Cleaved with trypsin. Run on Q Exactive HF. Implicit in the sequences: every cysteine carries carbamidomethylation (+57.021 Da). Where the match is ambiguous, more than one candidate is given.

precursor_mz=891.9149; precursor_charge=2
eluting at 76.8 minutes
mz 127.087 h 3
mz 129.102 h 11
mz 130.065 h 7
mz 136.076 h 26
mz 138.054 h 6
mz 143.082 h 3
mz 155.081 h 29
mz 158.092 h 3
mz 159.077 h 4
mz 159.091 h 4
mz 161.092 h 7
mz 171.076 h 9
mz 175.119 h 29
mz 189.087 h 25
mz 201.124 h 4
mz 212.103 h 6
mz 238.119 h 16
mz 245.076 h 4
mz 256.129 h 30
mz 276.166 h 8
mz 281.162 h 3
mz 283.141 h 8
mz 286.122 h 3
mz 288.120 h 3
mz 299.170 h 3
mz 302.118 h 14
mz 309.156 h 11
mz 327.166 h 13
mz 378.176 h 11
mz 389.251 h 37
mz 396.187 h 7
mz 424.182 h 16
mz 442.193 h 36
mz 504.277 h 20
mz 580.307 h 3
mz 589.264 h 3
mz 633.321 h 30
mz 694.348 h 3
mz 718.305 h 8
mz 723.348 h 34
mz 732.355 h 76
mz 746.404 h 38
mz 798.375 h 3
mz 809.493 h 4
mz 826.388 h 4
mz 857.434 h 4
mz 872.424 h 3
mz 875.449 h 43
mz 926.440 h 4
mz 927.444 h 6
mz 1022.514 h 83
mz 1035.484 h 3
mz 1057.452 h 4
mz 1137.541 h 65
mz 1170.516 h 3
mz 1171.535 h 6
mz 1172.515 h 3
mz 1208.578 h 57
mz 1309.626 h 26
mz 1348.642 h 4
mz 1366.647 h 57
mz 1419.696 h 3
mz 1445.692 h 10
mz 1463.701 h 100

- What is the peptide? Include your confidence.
  TSMPGTADFEIEDLTR
Posterior probability: 0.99

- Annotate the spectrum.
  127.087 is int. PG-CO; 155.081 is int. PG; 158.092 is y1-NH3; 159.077 is int. GT; 161.092 is a2; 171.076 is b2-H2O; 175.119 is y1; 189.087 is b2; 238.119 is int. PGT-H2O; 245.076 is int. ED; 256.129 is int. PGT; 276.166 is y2; 286.122 is int. MPG; 288.120 is int. TAD; 302.118 is b3-H2O; 327.166 is int. PGTA; 389.251 is y3; 442.193 is int. PGTAD; 504.277 is y4; 589.264 is int. PGTADF; 633.321 is y5; 723.348 is y13-H2O 2+; 732.355 is y13 2+; 746.404 is y6; 857.434 is y7-H2O; 875.449 is y7; 1022.514 is y8; 1137.541 is y9; 1208.578 is y10; 1309.626 is y11; 1348.642 is y12-H2O; 1366.647 is y12; 1445.692 is y13-H2O; 1463.701 is y13
Looks chimeric with: IDYVAAHTYFCSADETMNYLER (3+, m/z 890.39): 580.307 is y4; 694.348 is y5; 926.440 is y7; 1170.516 is y9